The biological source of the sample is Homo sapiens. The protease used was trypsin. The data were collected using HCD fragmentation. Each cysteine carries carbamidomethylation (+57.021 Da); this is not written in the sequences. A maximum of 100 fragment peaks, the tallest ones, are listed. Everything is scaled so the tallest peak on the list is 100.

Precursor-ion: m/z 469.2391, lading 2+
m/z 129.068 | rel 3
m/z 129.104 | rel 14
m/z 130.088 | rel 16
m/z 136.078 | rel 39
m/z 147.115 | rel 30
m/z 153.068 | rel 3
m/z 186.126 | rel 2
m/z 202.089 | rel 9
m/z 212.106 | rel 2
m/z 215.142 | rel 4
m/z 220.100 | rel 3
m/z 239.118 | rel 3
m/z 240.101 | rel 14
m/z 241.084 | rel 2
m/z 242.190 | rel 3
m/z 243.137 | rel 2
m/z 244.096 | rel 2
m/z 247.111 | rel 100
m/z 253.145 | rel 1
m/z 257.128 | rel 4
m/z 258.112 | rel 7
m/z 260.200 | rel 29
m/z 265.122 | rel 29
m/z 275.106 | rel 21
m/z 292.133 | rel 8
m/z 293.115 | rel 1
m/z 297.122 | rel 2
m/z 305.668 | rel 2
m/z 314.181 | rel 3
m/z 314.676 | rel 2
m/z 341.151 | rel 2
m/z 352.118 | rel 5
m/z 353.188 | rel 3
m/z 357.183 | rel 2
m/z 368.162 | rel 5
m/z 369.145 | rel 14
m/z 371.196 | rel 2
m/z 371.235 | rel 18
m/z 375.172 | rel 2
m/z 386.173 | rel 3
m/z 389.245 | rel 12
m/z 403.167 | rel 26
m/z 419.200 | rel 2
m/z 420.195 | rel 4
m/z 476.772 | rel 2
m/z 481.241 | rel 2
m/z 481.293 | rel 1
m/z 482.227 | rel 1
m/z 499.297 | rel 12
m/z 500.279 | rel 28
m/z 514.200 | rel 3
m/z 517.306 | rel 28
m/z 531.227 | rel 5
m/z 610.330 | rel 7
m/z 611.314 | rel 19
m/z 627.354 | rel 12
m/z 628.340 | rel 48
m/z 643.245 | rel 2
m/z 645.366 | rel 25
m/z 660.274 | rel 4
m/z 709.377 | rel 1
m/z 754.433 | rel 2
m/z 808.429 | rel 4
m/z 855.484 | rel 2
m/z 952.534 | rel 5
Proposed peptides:
1. EYQQELK | 0.99
Modified residues: none
Molecular formula: C41H64N10O15
Calculated monoisotopic mass: 936.4553 Da
Share of listed intensity explained: 69%
Bonds covered: 6 of 6
Protein match: Dedicator of cytokinesis protein 8 (DOCK8, Q8NF50)
Position in protein: 2041-2047
Species: Homo sapiens
Neutral mass: 936.464 Da
Residues the ladder does not order: none
Labelled peaks: y1-H2O at 129.10 | y1-NH3 at 130.09 | imm. Y at 136.08 | y1 at 147.12 | int EL-CO at 215.14 | int QE-H2O at 240.10 | y2-H2O at 242.19 | int EL at 243.14 | int QQ at 257.13 | int QE at 258.11 | y2 at 260.20 | a2 at 265.12 | b2-H2O at 275.11 | int YQ at 292.13 | b2 at 293.12 | y5-H2O++ at 314.18 | y5-NH3++ at 314.68 | int QEL-H2O at 353.19 | int QQE-H2O at 368.16 | int QEL at 371.20 | y3-H2O at 371.24 | int QQE at 386.17 | y3 at 389.25 | b3-H2O at 403.17 | int YQQ at 420.20 | y4-H2O at 499.30 | y4-NH3 at 500.28 | y4 at 517.31 | b4-H2O at 531.23 | y5-H2O at 627.35 | y5-NH3 at 628.34 | y5 at 645.37 | b5-H2O at 660.27 | y6 at 808.43